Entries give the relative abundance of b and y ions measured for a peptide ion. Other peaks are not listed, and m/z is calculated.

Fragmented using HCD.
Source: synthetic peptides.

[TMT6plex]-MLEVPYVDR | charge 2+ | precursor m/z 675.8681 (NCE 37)
[1176.617, 13] "b8+"
[1061.590, 2] "b7+"
[990.525, 23] "y8+"
[962.522, 14] "b6+"
[877.441, 13] "y7+"
[799.459, 4] "b5+"
[748.399, 30] "y6+"
[702.406, 82] "b4+"
[649.330, 30] "y5+"
[603.337, 94] "b3+"
[552.278, 2] "y4+"
[474.295, 22] "b2+"
[389.214, 3] "y3+"
[361.211, 39] "b1+"
[290.146, 6] "y2+"
[175.119, 100] "y1+"

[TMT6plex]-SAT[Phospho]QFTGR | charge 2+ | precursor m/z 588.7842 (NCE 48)
[608.315, 15] "y5+"
[480.257, 19] "y4+"
[388.239, 45] "b2+"
[333.188, 22] "y3+"
[317.202, 64] "b1+"
[232.140, 28] "y2+"
[175.119, 100] "y1+"

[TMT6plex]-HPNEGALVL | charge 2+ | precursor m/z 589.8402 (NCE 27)
[1047.578, 1] "b8+"
[948.510, 15] "b7+"
[835.426, 13] "b6+"
[764.389, 1] "b5+"
[707.367, 1] "b4+"
[578.325, 1] "b3+"
[524.293, 15] "b8++"
[474.759, 81] "b7++"
[418.217, 100] "b6++"
[382.698, 12] "b5++"
[367.229, 6] "b1+"
[354.187, 2] "b4++"
[231.170, 10] "y2+"
[132.102, 1] "y1+"

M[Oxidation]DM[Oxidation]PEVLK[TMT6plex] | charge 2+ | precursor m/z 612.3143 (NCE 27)
[1076.586, 1] "y7+"
[961.559, 2] "y6+"
[848.353, 3] "b7+"
[814.524, 100] "y5+"
[735.269, 8] "b6+"
[717.471, 5] "y4+"
[636.200, 6] "b5+"
[588.428, 18] "y3+"
[489.360, 42] "y2+"
[481.283, 21] "y6++"
[410.105, 61] "b3+"
[407.765, 13] "y5++"
[376.276, 29] "y1+"
[263.070, 24] "b2+"

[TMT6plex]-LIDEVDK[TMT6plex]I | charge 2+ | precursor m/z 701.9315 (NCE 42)
[1060.609, 10] "y7+"
[947.525, 18] "y6+"
[914.503, 35] "b6+"
[832.498, 18] "y5+"
[799.476, 10] "b5+"
[703.455, 9] "y4+"
[700.408, 35] "b4+"
[636.384, 4] "b7++"
[604.387, 17] "y3+"
[571.365, 71] "b3+"
[489.360, 73] "y2+"
[456.338, 43] "b2+"
[343.254, 100] "b1+"

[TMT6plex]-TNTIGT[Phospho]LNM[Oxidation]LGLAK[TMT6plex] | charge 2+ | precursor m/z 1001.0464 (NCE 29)
[1625.817, 7] "b13+"
[1342.700, 10] "y10+"
[1104.665, 27] "y8+"
[991.581, 24] "y7+"
[877.538, 13] "y6+"
[730.502, 20] "y5+"
[716.414, 28] "b5+"
[659.393, 67] "b4+"
[617.418, 47] "y4+"
[560.397, 10] "y3+"
[546.308, 38] "b3+"
[447.313, 54] "y2+"
[445.261, 31] "b2+"
[376.276, 100] "y1+"
[331.218, 23] "b1+"

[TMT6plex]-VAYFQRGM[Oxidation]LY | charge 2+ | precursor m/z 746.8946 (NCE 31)
[1164.551, 41] "y9+"
[1093.514, 14] "y8+"
[994.567, 3] "b6+"
[930.450, 12] "y7+"
[838.466, 38] "b5+"
[783.382, 5] "y6+"
[710.407, 52] "b4+"
[656.358, 23] "b9++"
[655.323, 3] "y5+"
[599.816, 23] "b8++"
[563.339, 60] "b3+"
[526.298, 13] "b7++"
[497.787, 58] "b6++"
[400.276, 56] "b2+"
[329.239, 100] "b1+"
[295.165, 20] "y2+"
[182.081, 11] "y1+"

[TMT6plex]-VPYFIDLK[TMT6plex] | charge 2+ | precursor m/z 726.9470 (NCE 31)
[1124.655, 100] "y7+"
[1077.618, 2] "b7+"
[1027.603, 3] "y6+"
[964.534, 16] "b6+"
[864.539, 8] "y5+"
[849.507, 3] "b5+"
[736.423, 5] "b4+"
[717.471, 9] "y4+"
[604.387, 12] "y3+"
[589.355, 3] "b3+"
[562.831, 10] "y7++"
[489.360, 31] "y2+"
[426.291, 1] "b2+"
[376.276, 10] "y1+"
[329.239, 92] "b1+"

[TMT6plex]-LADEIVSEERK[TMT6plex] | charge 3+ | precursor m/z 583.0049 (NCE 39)
[1215.631, 3] "b9+"
[1089.646, 3] "y7+"
[1086.588, 6] "b8+"
[976.562, 8] "y6+"
[957.545, 6] "b7+"
[877.494, 11] "y5+"
[870.513, 14] "b6+"
[771.445, 58] "b5+"
[702.880, 41] "y10++"
[686.370, 10] "b10++"
[667.362, 13] "y9++"
[661.419, 7] "y3+"
[658.361, 100] "b4+"
[609.848, 54] "y8++"
[545.327, 21] "y7++"
[532.377, 5] "y2+"
[529.318, 61] "b3+"
[488.785, 6] "y6++"
[439.251, 8] "y5++"
[414.291, 10] "b2+"
[395.735, 5] "y4++"
[376.276, 42] "y1+"
[343.254, 28] "b1+"
[331.213, 68] "y3++"
[266.692, 30] "y2++"

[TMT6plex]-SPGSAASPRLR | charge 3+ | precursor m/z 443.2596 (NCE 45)
[1011.569, 1] "y10+"
[914.517, 8] "y9+"
[857.495, 4] "y8+"
[787.415, 2] "b7+"
[770.463, 5] "y7+"
[700.383, 9] "b6+"
[699.426, 7] "y6+"
[629.346, 40] "b5+"
[628.389, 7] "y5+"
[577.330, 2] "b10++"
[558.308, 80] "b4+"
[541.357, 8] "y4+"
[520.788, 4] "b9++"
[506.288, 49] "y10++"
[471.276, 57] "b3+"
[457.762, 11] "y9++"
[429.251, 5] "y8++"
[414.255, 2] "b2+"
[385.735, 5] "y7++"
[350.217, 13] "y6++"
[317.202, 100] "b1+"
[314.698, 7] "y5++"
[288.203, 21] "y2+"
[271.182, 19] "y4++"
[175.119, 71] "y1+"

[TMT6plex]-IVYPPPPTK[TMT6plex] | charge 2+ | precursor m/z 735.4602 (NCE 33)
[1127.666, 1] "y8+"
[1028.598, 5] "y7+"
[865.534, 56] "y6+"
[768.482, 39] "y5+"
[702.439, 6] "b4+"
[671.429, 47] "y4+"
[605.386, 99] "b3+"
[574.376, 12] "y3+"
[477.323, 1] "y2+"
[442.323, 100] "b2+"
[433.271, 20] "y6++"
[384.744, 9] "y5++"
[376.276, 10] "y1+"
[343.254, 71] "b1+"
[336.218, 9] "y4++"

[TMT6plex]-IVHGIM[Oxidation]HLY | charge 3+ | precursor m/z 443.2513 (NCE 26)
[896.523, 23] "b6+"
[749.487, 13] "b5+"
[749.365, 12] "y6+"
[692.344, 2] "y5+"
[636.403, 7] "b4+"
[579.382, 8] "b3+"
[579.260, 5] "y4+"
[573.836, 7] "b8++"
[517.294, 100] "b7++"
[448.765, 53] "b6++"
[443.716, 2] "y7++"
[442.323, 49] "b2+"
[432.224, 3] "y3+"
[375.247, 9] "b5++"
[343.254, 8] "b1+"
[318.705, 12] "b4++"
[295.165, 15] "y2+"
[290.194, 19] "b3++"
[182.081, 14] "y1+"

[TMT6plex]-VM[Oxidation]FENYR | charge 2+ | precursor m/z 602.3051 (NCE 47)
[728.336, 14] "y5+"
[623.342, 4] "b3+"
[581.268, 7] "y4+"
[476.274, 16] "b2+"
[452.225, 34] "y3+"
[338.182, 23] "y2+"
[329.239, 79] "b1+"
[175.119, 100] "y1+"